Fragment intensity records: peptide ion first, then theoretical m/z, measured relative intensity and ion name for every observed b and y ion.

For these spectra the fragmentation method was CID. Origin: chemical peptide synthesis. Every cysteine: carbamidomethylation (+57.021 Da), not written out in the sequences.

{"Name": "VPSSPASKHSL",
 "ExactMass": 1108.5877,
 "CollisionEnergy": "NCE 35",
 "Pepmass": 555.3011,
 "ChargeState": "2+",
 "masses": [197.128,219.134,284.160,286.164,321.682,356.193,370.208,371.193,377.708,413.725,446.238,457.241,484.288,489.754,505.767,539.282,571.320,626.314,642.357,739.410,754.409,826.442,891.468,913.474,978.500,1010.527],
 "heights": [4.6,4.9,2.8,1.5,0.4,9.1,7.9,8.1,0.2,4.6,9.4,12.9,2.4,96.7,100.0,2.5,2.8,0.9,2.5,29.2,13.1,8.3,2.1,19.8,0.5,2.0],
 "label": ["b2","y2","b3","y5²⁺","y6²⁺","y3","y7²⁺","b4","b8²⁺","y8²⁺","b9²⁺","y9²⁺","y4","b10²⁺","y10²⁺","b6","y5","b7","y6","y7","b8","y8","b9","y9","b10","y10"]}

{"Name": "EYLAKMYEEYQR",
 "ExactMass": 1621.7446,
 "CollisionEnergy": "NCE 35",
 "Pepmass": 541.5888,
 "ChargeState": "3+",
 "masses": [152.092,175.119,233.624,293.113,298.145,303.168,303.178,362.667,368.689,406.197,450.220,466.241,477.234,509.719,514.742,573.766,579.263,595.283,605.329,609.285,660.794,665.827,724.326,736.370,747.358,887.389,899.433,1018.430,1028.476],
 "heights": [0.1,7.1,7.3,5.8,13.2,24.5,24.5,15.5,1.9,1.3,2.0,63.8,2.4,28.4,6.4,100.0,1.5,61.7,1.3,72.8,2.6,48.2,63.3,1.5,1.6,4.7,0.7,0.6,0.2],
 "label": ["y2²⁺","y1","y3²⁺","b2","y4²⁺","b5²⁺","y2","y5²⁺","b6²⁺","b3","b7²⁺","y3","b4","y7²⁺","b8²⁺","y8²⁺","b9²⁺","y4","b5","y9²⁺","b10²⁺","y10²⁺","y5","b6","y11²⁺","y6","b7","y7","b8"]}

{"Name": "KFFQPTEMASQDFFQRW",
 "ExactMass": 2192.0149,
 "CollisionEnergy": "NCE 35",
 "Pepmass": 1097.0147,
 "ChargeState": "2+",
 "masses": [361.198,423.239,489.257,505.244,551.298,557.259,584.279,636.325,648.308,648.350,658.298,705.822,722.819,749.398,773.343,779.356,783.394,821.870,852.890,878.441,885.899,898.421,916.919,959.433,994.970,1009.481,1026.479,1032.967,1080.518,1113.511,1167.550,1184.548,1295.609,1315.589,1410.636,1444.631,1545.679,1557.704,1642.732,1704.773,1770.790,1832.831,1917.859,1988.932],
 "heights": [2.3,4.9,12.8,0.8,5.0,0.1,0.3,13.0,1.3,1.3,1.0,1.5,0.6,3.9,1.3,1.0,69.1,19.6,1.3,11.0,4.1,19.7,2.1,4.5,79.9,7.2,17.4,9.4,6.6,14.5,9.5,16.5,5.3,25.5,34.4,9.0,6.9,5.5,100.0,4.0,6.5,1.9,5.8,0.4],
 "label": ["y2","b3","y3","b8²⁺","b4","y8²⁺","b10²⁺","y4","b11²⁺","b5","y10²⁺","b12²⁺","y11²⁺","b6","y12²⁺","b13²⁺","y5","y13²⁺","b14²⁺","b7","y14²⁺","y6","b15²⁺","y15²⁺","b16²⁺","b8","y7","y16²⁺","b9","y8","b10","y9","b11","y10","b12","y11","y12","b13","y13","b14","y14","b15","y15","b16"]}

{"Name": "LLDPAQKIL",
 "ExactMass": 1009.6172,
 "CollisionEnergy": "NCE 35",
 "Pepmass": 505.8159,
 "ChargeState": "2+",
 "masses": [227.175,245.186,251.173,286.692,335.218,342.202,373.281,383.727,392.732,440.269,449.274,501.340,510.292,572.377,638.351,669.429,766.446,784.456,879.530,897.540],
 "heights": [19.1,2.6,0.3,0.2,3.0,29.3,5.0,6.9,14.6,100.0,3.4,0.1,0.7,1.5,6.7,42.5,16.5,47.9,32.1,1.1],
 "label": ["b2","y2","y4²⁺","y5²⁺","y6²⁺","b3","y3","b7²⁺","y7²⁺","b8²⁺","y8²⁺","y4","b5","y5","b6","y6","b7","y7","b8","y8"]}

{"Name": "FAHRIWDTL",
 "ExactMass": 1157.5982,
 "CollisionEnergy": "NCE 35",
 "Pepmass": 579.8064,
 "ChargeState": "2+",
 "masses": [219.113,233.150,256.640,313.182,348.177,356.172,402.224,406.222,463.735,470.754,506.272,512.273,514.259,534.256,625.357,647.340,803.441,811.436,926.463,940.500,1011.537,1027.511],
 "heights": [3.1,11.6,0.2,0.7,4.1,7.9,0.1,10.8,54.8,100.0,12.0,17.2,91.0,7.8,30.0,4.0,17.7,31.4,23.5,10.8,0.9,2.8],
 "label": ["b2","y2","b4²⁺","b5²⁺","y3","b3","y6²⁺","b6²⁺","b7²⁺","y7²⁺","y8²⁺","b4","b8²⁺","y4","b5","y5","y6","b6","b7","y7","y8","b8"]}

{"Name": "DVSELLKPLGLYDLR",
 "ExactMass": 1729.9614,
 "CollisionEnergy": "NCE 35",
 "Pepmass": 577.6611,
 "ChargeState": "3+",
 "masses": [175.119,202.119,215.103,283.650,288.203,302.135,340.192,368.703,393.224,403.230,425.245,431.177,441.750,473.771,498.292,537.819,544.261,566.293,583.345,594.361,650.903,657.345,664.877,679.377,715.424,722.390,736.399,758.940,778.932,785.440,808.475,849.483,882.493,946.536,995.577,1052.599,1074.631,1165.683],
 "heights": [0.1,0.1,6.2,2.5,2.2,1.2,1.4,1.4,1.0,4.8,0.4,2.7,1.7,13.4,1.8,14.4,8.0,16.6,0.2,26.2,21.2,11.7,1.9,1.7,10.5,0.5,4.6,100.0,0.9,4.0,0.1,0.3,0.1,3.5,1.5,1.8,0.1,0.9],
 "label": ["y1","y3²⁺","b2","y4²⁺","y2","b3","y5²⁺","y6²⁺","b7²⁺","y3","y7²⁺","b4","b8²⁺","y8²⁺","b9²⁺","y9²⁺","b5","y4","b11²⁺","y10²⁺","y11²⁺","b6","b12²⁺","y5","y12²⁺","b13²⁺","y6","y13²⁺","b14²⁺","b7","y14²⁺","y7","b8","y8","b9","b10","y9","b11"]}

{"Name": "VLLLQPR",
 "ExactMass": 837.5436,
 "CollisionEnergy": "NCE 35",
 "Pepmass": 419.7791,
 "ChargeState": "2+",
 "masses": [175.119,213.160,257.161,272.172,313.703,326.244,370.245,400.230,439.328,513.314,567.386,626.398,664.439,739.482],
 "heights": [0.3,39.1,0.1,15.9,10.4,20.2,2.9,17.8,8.1,29.2,11.0,100.0,0.2,2.2],
 "label": ["y1","b2","y4²⁺","y2","y5²⁺","b3","y6²⁺","y3","b4","y4","b5","y5","b6","y6"]}